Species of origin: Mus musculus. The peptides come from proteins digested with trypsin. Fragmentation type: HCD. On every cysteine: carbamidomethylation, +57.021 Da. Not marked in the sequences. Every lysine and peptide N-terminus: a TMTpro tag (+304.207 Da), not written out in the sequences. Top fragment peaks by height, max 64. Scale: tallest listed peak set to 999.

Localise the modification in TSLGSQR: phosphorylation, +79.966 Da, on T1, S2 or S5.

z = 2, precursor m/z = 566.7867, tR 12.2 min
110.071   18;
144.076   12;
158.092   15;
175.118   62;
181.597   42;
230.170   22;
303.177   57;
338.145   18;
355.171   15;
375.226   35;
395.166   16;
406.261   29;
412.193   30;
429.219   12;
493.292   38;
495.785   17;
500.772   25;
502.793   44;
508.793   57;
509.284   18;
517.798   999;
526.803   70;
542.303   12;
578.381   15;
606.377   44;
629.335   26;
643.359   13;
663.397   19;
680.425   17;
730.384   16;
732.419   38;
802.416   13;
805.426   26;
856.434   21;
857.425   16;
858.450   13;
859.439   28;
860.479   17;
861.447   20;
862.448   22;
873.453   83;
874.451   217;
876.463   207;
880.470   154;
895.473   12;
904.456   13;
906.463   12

The modification is located at S5, i.e. TSLGS(+79.97)QR. Ion(s) b2+ at 493.292, b3+ at 606.377 and b4+ at 663.397: match for S5, no match for S2. Agreement with b1+ at 406.261, b2+ at 493.292 and b3+ at 606.377 is found for S5 but not for T1.

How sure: firm
Annotated peaks: 517.798 (precursor-H3PO4++) | 175.118 (y1+) | 303.177 (y2+) | 606.377 (b3+) | 493.292 (b2+) | 732.419 (b5-H3PO4+) | 406.261 (b1+) | 629.335 (y6-H3PO4+) | 663.397 (b4+) | 860.479 (b6-H3PO4+) | 578.381 (a3+) | 158.092 (y1-NH3+) | 542.303 (y5-H3PO4+) | 429.219 (y4-H3PO4+)